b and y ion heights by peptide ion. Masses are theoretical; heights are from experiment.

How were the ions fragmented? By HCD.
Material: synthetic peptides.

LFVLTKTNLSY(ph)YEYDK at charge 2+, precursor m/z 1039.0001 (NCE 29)
147.113 19 y1
261.160 100 b2
262.140 33 y2
360.228 83 b3
425.203 33 y3
473.312 9 b4
554.246 16 y4
574.360 13 b5
702.455 6 b6
717.309 22 y5
752.324 10 y11++
802.848 10 y12++
803.503 12 b7
859.390 24 y13++
908.924 26 y14++
960.339 12 y6
982.458 6 y15++
1047.371 33 y7
1160.455 18 y8
1274.498 25 y9
1375.545 43 y10
1503.640 12 y11
1604.688 9 y12

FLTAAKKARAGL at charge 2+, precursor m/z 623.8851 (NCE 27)
261.160 28 b2
362.207 16 b3
407.767 7 y8++
416.262 6 y4
433.245 8 b4
443.285 18 y9++
487.299 25 y5
493.809 100 y10++
494.309 45 b9++
504.282 12 b5
529.827 6 b10++
550.351 26 y11++
558.338 9 b11++
615.394 93 y6
632.377 4 b6
743.489 36 y7
760.472 8 b7
814.526 35 y8
831.509 3 b8
885.563 20 y9
986.611 42 y10
987.610 14 b9

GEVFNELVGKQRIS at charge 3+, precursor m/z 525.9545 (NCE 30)
106.050 2 y1
187.071 46 b2
286.140 10 b3
344.709 3 y6++
375.235 3 y3
394.243 2 y7++
433.208 2 b4
450.785 5 y8++
503.294 10 y4
515.306 7 y9++
572.328 42 y10++
631.389 3 y5
645.862 100 y11++
688.410 26 y6
695.396 60 y12++
787.478 14 y7
900.562 5 y8
1029.605 3 y9
1143.648 2 y10

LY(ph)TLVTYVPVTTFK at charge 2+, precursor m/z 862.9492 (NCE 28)
147.113 3 y1
357.121 36 b2
395.229 3 y3
458.169 50 b3
496.277 9 y4
571.253 41 b4
670.321 13 b5
692.398 66 y6
791.466 20 y7
954.529 33 y8
1033.501 3 b8
1055.577 100 y9
1154.646 45 y10
1267.730 16 y11
1368.777 17 y12

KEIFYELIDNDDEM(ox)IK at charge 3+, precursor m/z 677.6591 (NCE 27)
147.113 18 y1
260.197 6 y2
371.229 5 b3
405.705 6 b6++
407.232 6 y3
440.689 4 y7++
462.247 14 b7++
498.203 6 y8++
518.297 5 b4
518.789 3 b8++
536.275 14 y4
554.745 11 y9++
576.303 5 b9++
651.302 29 y5
681.361 10 b5
766.329 25 y6
810.403 50 b6
880.372 38 y7
923.487 99 b7
995.399 100 y8
1036.571 14 b8
1108.483 16 y9
1151.598 6 b9

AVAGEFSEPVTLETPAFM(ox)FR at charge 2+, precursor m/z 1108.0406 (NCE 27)
171.113 9 b2
175.119 3 y1
242.150 3 b3
299.171 3 b4
322.187 4 y2
428.214 15 b5
469.223 6 y3
575.282 16 b6
616.291 6 y4
662.314 9 b7
687.328 2 y5
712.866 8 y12++
777.387 1 y13++
784.381 42 y6
791.357 25 b8
885.429 27 y7
888.410 2 b9
894.437 1 y15++
987.478 8 b10
1014.471 29 y8
1022.988 6 y18++
1088.526 3 b11
1127.555 14 y9
1201.610 3 b12
1228.603 23 y10
1327.672 4 y11
1330.652 2 b13
1424.724 100 y12
1431.700 2 b14
1553.767 10 y13
1640.799 15 y14
1787.867 6 y15

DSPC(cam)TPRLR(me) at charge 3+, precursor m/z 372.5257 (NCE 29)
189.135 10 y1
203.066 6 b2
278.190 4 y4++
302.219 2 y2
328.714 8 y5++
408.729 55 y6++
457.255 100 y7++
500.771 3 y8++
555.373 2 y4
656.420 2 y5
816.451 1 y6

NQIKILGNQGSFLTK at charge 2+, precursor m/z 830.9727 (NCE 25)
147.113 22 y1
243.109 100 b2
248.160 21 y2
356.193 67 b3
361.245 17 y3
484.288 8 b4
597.372 47 b5
652.366 12 y6
653.380 26 y12++
709.922 29 y13++
710.456 36 b6
757.920 8 b14++
773.951 10 y14++
780.425 12 y7
894.468 10 y8
951.489 69 y9
1064.573 76 y10
1177.658 63 y11
1305.753 44 y12
1418.837 14 y13

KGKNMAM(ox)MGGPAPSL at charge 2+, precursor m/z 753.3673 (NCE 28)
219.134 7 y2
314.219 2 b3
316.187 100 y3
387.224 3 y4
484.277 5 y5
511.733 3 b10++
541.298 4 y6
559.302 3 b5
560.259 3 b11++
595.778 19 b12++
598.320 3 y7
630.339 4 b6
644.304 6 b13++
687.820 11 b14++
689.320 2 y14++
729.360 3 y8
777.375 4 b7
876.395 1 y9
908.415 4 b8
947.432 2 y10
965.437 4 b9
1022.458 7 b10
1119.511 1 b11
1190.548 42 b12

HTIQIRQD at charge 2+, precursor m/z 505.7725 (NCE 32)
239.114 46 b2
262.103 3 y2
352.198 3 b3
375.224 2 b6++
418.204 5 y3
439.254 9 b7++
480.257 4 b4
531.289 11 y4
593.341 3 b5
659.347 31 y5
772.431 87 y6
873.479 100 y7

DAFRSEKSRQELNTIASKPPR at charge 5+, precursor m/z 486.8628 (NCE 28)
175.119 12 y1
185.116 24 y3++
187.071 12 b2
272.172 9 y2
292.679 6 y5++
328.198 18 y6++
369.224 100 y3
384.740 6 y7++
435.264 6 y8++
445.553 3 b11+++
492.285 9 y9++
497.319 9 y4
521.262 15 b13+++
532.965 6 y14+++
554.945 26 b14+++
575.664 9 y15+++
584.352 24 y5
616.318 3 b16+++
655.389 29 y6
667.826 6 b11++
724.368 6 b12++
781.390 9 b13++
831.913 26 b14++
888.455 6 b15++
923.974 6 b16++

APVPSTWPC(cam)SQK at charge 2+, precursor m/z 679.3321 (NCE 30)
147.113 4 y1
169.097 55 b2
268.166 18 b3
362.203 3 y3
522.234 2 y4
545.753 49 y9++
595.287 5 y10++
619.287 53 y5
643.814 2 y11++
805.366 11 y6
906.414 11 y7
993.446 16 y8
1090.499 100 y9
1189.567 11 y10